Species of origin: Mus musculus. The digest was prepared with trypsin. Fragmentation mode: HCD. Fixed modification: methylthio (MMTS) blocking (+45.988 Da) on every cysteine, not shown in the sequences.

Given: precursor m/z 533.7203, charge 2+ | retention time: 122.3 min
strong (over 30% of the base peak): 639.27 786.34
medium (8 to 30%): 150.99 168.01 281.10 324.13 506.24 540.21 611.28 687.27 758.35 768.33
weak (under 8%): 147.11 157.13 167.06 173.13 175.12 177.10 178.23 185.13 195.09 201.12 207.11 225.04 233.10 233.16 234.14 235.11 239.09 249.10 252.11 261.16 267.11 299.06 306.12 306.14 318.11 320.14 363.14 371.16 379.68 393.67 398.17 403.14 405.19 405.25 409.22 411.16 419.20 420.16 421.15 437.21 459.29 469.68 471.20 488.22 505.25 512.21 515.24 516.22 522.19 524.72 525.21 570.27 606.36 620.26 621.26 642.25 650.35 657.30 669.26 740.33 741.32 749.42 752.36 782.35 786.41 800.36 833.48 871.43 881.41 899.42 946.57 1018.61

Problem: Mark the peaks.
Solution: y1 +C (168.01); y2 +I (281.10); b2 +GH (195.09); b3 +E (324.13); b4 +S (411.16); b5 +E (540.21); b6 +V (639.27); b6^2+ (320.14); b7 +F (786.34); b7^2+ (393.67); b8 +I (899.42); b3-H2O (306.12); b5-H2O (522.19); b6-H2O (621.26); b7-H2O (768.33); b8-H2O (881.41); a5 (512.21); a6 (611.28); a7 (758.35); a8 (871.43); precursor-H2O^2+ (524.72); precursor-NH3^2+ (525.21); internal-FI-CO (233.16); internal-HE-H2O (249.10); internal-FI (261.16); internal-HE (267.11)

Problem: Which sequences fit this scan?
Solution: GHESEVFIC [near certain, 99%]

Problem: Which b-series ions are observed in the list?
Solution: b2, b3, b4, b5, b6, b7 and b8.

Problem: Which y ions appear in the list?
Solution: y1 and y2.

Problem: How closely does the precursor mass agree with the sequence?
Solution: The m/z calculates to 533.7203, so the error is +0.1 ppm.

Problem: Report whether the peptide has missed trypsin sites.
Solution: There are none.